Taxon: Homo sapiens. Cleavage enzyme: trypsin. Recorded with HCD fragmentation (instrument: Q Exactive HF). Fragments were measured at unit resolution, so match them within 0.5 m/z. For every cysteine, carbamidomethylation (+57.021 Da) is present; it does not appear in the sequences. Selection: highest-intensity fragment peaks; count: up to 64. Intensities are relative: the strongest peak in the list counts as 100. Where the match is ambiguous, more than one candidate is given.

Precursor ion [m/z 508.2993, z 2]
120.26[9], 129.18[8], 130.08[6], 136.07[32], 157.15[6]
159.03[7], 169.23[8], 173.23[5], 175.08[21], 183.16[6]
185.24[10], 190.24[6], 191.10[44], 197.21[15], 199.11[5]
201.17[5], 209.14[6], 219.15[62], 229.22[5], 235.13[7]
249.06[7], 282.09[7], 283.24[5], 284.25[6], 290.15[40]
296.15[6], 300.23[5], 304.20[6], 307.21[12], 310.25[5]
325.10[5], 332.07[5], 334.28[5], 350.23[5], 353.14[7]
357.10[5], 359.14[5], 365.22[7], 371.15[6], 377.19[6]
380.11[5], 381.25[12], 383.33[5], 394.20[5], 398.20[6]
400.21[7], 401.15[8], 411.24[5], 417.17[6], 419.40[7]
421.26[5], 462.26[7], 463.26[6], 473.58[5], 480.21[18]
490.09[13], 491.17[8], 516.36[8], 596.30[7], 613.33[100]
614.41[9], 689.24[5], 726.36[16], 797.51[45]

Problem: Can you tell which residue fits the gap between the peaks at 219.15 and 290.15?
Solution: The interval measures 71.00 and matches alanine (A), residue mass 71.04.

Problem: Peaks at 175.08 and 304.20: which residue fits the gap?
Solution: That is a gap of 129.12, so it matches glutamate (E) (residue mass 129.04).

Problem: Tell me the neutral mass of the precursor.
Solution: 1014.584 Da, where the mass equals 2 times (m/z − 1.00728).

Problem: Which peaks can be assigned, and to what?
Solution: y1 = 175.08, y2 = 304.20, y3 = 417.17, y4 = 516.36, y5 = 613.33, y5^2+ = 307.21, y6 = 726.36, y7 = 797.51, b2 = 219.15, b3 = 290.15, y1-H2O = 157.15, y3-NH3 = 400.21, y5-NH3 = 596.30, b2-H2O = 201.17, a2 = 191.10, imm. F = 120.26, y5 isotope = 614.41

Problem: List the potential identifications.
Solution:
#1 AFALPVLER 0.99

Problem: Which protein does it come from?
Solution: Probable ATP-dependent RNA helicase DDX27 (DDX27, Q96GQ7), residues 240 to 248.

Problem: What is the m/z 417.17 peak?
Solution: The ion observed at m/z 417.17 is y3. It represents the last 3 residues (LER), charge 1+.